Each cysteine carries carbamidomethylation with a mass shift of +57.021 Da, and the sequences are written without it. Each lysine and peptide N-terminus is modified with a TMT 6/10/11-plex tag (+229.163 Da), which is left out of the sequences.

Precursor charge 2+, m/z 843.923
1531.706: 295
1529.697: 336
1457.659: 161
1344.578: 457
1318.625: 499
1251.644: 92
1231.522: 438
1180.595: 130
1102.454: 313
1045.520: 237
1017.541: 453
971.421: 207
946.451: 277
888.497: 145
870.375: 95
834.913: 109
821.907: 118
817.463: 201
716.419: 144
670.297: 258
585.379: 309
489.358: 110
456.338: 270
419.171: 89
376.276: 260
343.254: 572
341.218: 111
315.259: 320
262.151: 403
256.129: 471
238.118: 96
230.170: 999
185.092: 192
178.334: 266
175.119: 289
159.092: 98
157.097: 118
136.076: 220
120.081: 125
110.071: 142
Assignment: LIEMTAEYACTR - very strong, 99%
Mods: only the fixed ones
Calculated monoisotopic mass: 1685.8320 Da
Matched intensity: 59%
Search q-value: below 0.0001
Source protein: Complex I assembly factor ACAD9, mitochondrial (ACAD9, Q9H845)
Protein's organism: Homo sapiens
Measured neutral mass: 1685.831 Da
Annotation: {"136.08": "Y immonium", "175.12": "y1", "230.17": "tag ion", "315.26": "a1", "343.25": "b1", "419.17": "y3-NH3", "456.34": "b2", "585.38": "b3", "670.30": "y5", "716.42": "b4", "817.46": "b5", "834.91": "precursor-H2O(2+)", "870.38": "y7", "888.50": "b6", "971.42": "y8", "1017.54": "b7", "1102.45": "y9", "1180.60": "b8", "1231.52": "y10", "1251.64": "b9", "1344.58": "y11"}

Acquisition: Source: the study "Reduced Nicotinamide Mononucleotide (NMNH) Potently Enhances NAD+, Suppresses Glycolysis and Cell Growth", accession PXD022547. Species of origin: Homo sapiens. The sample: material: cultured cells. Digest: trypsin. Tandem mass spectra were obtained on Orbitrap Fusion Lumos by means of HCD fragmentation.